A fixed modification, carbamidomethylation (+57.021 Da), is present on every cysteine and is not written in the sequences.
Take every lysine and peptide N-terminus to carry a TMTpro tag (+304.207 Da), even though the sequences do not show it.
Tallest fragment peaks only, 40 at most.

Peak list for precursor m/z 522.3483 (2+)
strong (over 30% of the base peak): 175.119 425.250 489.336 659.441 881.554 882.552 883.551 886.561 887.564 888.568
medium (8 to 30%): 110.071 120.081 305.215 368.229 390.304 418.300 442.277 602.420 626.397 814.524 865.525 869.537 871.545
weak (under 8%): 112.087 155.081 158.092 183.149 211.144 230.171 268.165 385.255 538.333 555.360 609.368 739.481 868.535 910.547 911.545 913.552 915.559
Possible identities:
1. IAIGPLR [99%]
Mods: only the fixed ones
Backbone bonds with an ion: 5 of 6
Species: Homo sapiens
Precursor neutral mass: 1042.682 Da
Order not fixed by the main ion series: P5-L6
Explained peaks:
175.119: y1
659.441: b4
489.336: b2
425.250: y4-NH3
418.300: b1
626.397: y6
368.229: y3-NH3
602.420: b3
442.277: y4
390.304: a1
305.215: cleaved tag
538.333: y5-NH3
268.165: internal IGP
555.360: y5
158.092: y1-NH3
609.368: y6-NH3
112.087: immonium R-NH3
385.255: y3

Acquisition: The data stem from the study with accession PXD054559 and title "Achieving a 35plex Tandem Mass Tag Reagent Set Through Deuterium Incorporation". Biological source: Homo sapiens. Experimental condition: material: cells. Digestion protease: trypsin. For these spectra the fragmentation method was HCD.